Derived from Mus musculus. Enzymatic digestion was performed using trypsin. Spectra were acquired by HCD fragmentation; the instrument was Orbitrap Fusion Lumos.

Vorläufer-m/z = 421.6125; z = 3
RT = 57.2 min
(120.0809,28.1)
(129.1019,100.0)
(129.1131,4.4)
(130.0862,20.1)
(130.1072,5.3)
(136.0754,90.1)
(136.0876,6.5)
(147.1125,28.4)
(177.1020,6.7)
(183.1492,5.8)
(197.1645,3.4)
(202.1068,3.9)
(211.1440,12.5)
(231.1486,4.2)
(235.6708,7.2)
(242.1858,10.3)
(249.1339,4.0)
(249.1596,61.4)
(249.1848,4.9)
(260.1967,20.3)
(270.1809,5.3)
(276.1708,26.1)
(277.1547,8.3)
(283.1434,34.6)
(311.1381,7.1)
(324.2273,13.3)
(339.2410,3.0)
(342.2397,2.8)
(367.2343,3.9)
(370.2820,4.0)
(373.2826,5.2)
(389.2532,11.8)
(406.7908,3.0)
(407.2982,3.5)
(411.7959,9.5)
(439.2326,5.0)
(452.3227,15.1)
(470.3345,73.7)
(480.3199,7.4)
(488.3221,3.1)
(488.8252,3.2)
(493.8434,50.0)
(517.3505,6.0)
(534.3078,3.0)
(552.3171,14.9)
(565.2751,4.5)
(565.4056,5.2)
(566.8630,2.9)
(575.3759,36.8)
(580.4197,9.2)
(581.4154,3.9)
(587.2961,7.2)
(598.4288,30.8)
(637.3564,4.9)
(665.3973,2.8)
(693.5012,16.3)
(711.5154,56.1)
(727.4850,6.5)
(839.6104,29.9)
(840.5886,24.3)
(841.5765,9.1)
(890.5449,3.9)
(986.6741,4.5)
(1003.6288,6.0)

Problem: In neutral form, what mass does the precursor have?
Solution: The m/z less the proton mass (1.00728), all multiplied by 3, is 1261.816 Da.

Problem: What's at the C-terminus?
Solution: Residue: lysine (K).

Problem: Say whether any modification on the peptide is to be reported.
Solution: No modifications to list.

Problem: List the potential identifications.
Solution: LYFKIKPLLK 99%

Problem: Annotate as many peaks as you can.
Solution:
y(1) +K: 147.1125
y(2) +L: 260.1967
y(3) +L: 373.2826
y(4) +P: 470.3345
y(4) 2+: 235.6708
y(5) +K: 598.4288
y(6) +I: 711.5154
y(7) +K: 839.6104
y(8) +F: 986.6741
y(8) 2+: 493.8434
y(9) 2+ +Y: 575.3759
b(2) +LY: 277.1547
b(4) +FK: 552.3171
b(5) +I: 665.3973
b(7) +KP: 890.5449
b(8) +L: 1003.6288
y(1)-H2O: 129.1019
y(1)-NH3: 130.0862
y(2)-H2O: 242.1858
y(4)-H2O: 452.3227
y(7)-NH3 2+: 411.7959
y(9)-NH3 2+: 566.8630
b(4)-H2O: 534.3078
a(2): 249.1596
internal PL-CO: 183.1492
internal PL: 211.1440
internal FK: 276.1708
internal YF-CO: 283.1434
internal YF: 311.1381
internal PLL: 324.2273
internal IKP: 339.2410
internal KIK: 370.2820
internal FKI: 389.2532
internal YFK: 439.2326
internal FKIK: 517.3505
imm. F: 120.0809
imm. Y: 136.0754
y(1)-H2O iso1: 130.1072

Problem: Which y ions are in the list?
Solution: y1, y2, y3, y4, y5, y6, y7, y8 and y9.

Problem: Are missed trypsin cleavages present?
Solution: Cleavage was missed after K4, for a total of 1.

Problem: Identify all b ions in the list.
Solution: b2, b4, b5, b7 and b8.